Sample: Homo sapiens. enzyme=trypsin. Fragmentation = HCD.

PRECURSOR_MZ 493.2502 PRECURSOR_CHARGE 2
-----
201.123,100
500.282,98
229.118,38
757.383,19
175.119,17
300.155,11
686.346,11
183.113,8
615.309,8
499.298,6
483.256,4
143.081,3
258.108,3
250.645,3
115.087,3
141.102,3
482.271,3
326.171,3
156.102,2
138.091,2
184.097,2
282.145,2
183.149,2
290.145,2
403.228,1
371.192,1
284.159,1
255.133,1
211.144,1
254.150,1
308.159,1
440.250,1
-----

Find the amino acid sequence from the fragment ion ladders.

Precursor (2+) at m/z 493.2502: neutral mass 984.486 Da.

y ions, from the C-terminus, starting at water plus a proton (19.018):
y1 175.119: +156.101 = R
y2 290.145: +115.026 = maybe D
y3 403.228: +113.083 = L/I
y4 500.282: +97.054 = P
y5 615.309: +115.027 = D
y6 686.346: +71.037 = A
y7 757.383: +71.037 = A
Gap from the last y ion to MH+: 228.11 = a gap, perhaps D + L/I, or E + V, or M + P

b series read N-terminus first; origin at a proton (1.007):
b2 229.118: +228.111 = a gap, perhaps D + L/I, or E + V, or M + P
b3 300.155: +71.037 = A
b4 371.192: +71.037 = A

What the steps support is [gap 228.111]AADPL[gap 115.026]R; they leave the rest open. L = Leu or Ile.

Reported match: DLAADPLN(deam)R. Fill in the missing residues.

DL weighs 228.111, for the gap of 228.111.
N(deam) weighs 115.027, for the gap of 115.026.
Peptide mass: 984.488 Da (calculated).

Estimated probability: 99%
Ion assignments: 115.087 = int. AA-CO | 143.081 = int. AA | 175.119 = y1 | 183.149 = int. PL-CO | 201.123 = a2 | 211.144 = int. PL | 229.118 = b2 | 250.645 = y4++ | 258.108 = int. AAD | 282.145 = b3-H2O | 290.145 = y2 | 300.155 = b3 | 308.159 = y5++ | 326.171 = int. DPL | 371.192 = b4 | 403.228 = y3 | 482.271 = y4-H2O | 483.256 = y4-NH3 | 500.282 = y4 | 615.309 = y5 | 686.346 = y6 | 757.383 = y7